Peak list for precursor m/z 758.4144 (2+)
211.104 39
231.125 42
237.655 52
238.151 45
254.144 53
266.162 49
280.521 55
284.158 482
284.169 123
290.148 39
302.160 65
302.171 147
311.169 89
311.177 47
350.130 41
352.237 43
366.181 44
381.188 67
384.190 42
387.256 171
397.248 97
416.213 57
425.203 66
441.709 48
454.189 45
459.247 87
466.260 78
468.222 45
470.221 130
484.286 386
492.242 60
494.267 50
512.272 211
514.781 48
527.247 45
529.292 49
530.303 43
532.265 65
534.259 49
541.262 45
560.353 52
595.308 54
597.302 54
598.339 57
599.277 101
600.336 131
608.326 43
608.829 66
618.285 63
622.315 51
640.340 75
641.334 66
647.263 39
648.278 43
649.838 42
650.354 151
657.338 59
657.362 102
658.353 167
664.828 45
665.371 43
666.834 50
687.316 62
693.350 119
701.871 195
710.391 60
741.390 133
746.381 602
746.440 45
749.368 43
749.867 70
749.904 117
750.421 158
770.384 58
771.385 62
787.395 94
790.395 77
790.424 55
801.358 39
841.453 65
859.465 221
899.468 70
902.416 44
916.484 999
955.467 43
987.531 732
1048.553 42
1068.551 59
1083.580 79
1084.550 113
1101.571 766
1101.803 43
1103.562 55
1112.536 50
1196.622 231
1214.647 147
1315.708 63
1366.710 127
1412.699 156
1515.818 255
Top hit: ISTLNAGIFDSLHK (99%)
PTMs: none | Formula: C68H110N18O21 | Monoisotopic mass: 1514.8093 Da | Error: +3.3 ppm | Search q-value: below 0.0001 | Neutral mass: 1514.814 Da | Order taken from the database: F9-D10, H13-K14
Fragment assignments: 284.169: y2+, 397.248: y3+, 484.286: y4+, 746.381: y6+, 859.465: y7+, 916.484: y8+, 987.531: y9+, 494.267: y9++, 1101.571: y10+, 1214.647: y11+, 1315.708: y12+, 658.353: y12++, 701.871: y13++, 302.171: b3+, 529.292: b5+, 600.336: b6+, 657.362: b7+, 266.162: y2-H2O+, 841.453: y7-H2O+, 899.468: y8-NH3+, 1084.550: y10-NH3+, 1196.622: y11-H2O+, 649.838: y12-NH3++, 693.350: y13-NH3++, 284.158: b3-H2O+, 512.272: b5-NH3+, 640.340: b7-NH3+, 749.904: precursor-NH3++, 1515.818: precursor+, 416.213: int. STLN

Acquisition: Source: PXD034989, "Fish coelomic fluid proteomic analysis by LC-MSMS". Digestion enzyme: trypsin. The spectra were recorded on timsTOF Pro.